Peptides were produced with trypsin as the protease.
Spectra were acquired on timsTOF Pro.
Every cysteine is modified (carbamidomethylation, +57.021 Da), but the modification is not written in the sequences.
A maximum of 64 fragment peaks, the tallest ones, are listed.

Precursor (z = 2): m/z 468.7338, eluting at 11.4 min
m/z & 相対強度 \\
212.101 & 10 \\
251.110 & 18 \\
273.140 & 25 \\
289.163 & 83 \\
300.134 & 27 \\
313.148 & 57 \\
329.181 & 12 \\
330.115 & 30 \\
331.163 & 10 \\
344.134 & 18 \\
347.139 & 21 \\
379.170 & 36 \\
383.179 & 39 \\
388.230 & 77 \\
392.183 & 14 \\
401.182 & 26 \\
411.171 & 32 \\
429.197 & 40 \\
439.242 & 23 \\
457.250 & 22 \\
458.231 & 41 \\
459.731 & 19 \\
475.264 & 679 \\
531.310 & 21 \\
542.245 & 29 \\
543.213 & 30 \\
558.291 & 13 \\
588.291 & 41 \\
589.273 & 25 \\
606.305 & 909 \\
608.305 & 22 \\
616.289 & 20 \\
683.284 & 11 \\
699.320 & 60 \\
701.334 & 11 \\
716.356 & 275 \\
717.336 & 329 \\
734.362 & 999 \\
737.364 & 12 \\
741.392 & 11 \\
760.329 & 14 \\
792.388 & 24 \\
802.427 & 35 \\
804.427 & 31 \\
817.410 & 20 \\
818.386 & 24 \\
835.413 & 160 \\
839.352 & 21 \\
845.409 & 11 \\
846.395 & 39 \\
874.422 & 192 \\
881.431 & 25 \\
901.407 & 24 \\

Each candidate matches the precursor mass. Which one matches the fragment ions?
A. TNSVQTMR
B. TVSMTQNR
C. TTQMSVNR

Answer: C
Looking at matched b and y ions, we get 1 for A, 2 for B and 7 for C.

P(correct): 99%
Marked peaks: 734.362 = y6, 606.305 = y5, 475.264 = y4, 717.336 = y6-NH3, 716.356 = y6-H2O, 835.413 = y7, 289.163 = y2, 388.230 = y3, 313.148 = b3-H2O, 588.291 = y5-H2O, 589.273 = y5-NH3, 818.386 = y7-NH3, 457.250 = y4-H2O, 347.139 = int(QMS), 459.731 = precursor-H2O²⁺, 331.163 = b3